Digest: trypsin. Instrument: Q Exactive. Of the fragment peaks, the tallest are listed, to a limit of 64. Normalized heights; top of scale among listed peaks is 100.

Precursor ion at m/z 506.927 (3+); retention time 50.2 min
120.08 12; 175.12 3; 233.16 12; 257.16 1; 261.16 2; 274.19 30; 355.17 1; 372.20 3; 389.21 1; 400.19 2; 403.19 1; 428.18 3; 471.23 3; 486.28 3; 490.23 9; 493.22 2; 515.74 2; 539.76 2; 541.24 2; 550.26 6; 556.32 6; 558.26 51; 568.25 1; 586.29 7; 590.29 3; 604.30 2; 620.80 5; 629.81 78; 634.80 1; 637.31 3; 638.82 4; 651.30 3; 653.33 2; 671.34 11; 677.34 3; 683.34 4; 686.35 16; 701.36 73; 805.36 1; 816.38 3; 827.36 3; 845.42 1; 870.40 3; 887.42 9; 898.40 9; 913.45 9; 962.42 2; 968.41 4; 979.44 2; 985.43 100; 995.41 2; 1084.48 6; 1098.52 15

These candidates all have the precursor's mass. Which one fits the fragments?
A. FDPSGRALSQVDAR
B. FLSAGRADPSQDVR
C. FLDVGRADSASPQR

Best fit: B

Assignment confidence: 99%
Fragment assignments:
629.81: y12++
701.36: y6+
274.19: y2+
686.35: y13++
233.16: a2+
120.08: immonium F
887.42: y8+
586.29: y11++
620.80: y12-H2O++
870.40: y8-NH3+
677.34: y13-H2O++
175.12: y1+
816.38: y7+
428.18: int DPSQ
372.20: int SAGR
261.16: b2+
604.30: y5+
400.19: int GRAD
257.16: y2-NH3+
389.21: y3+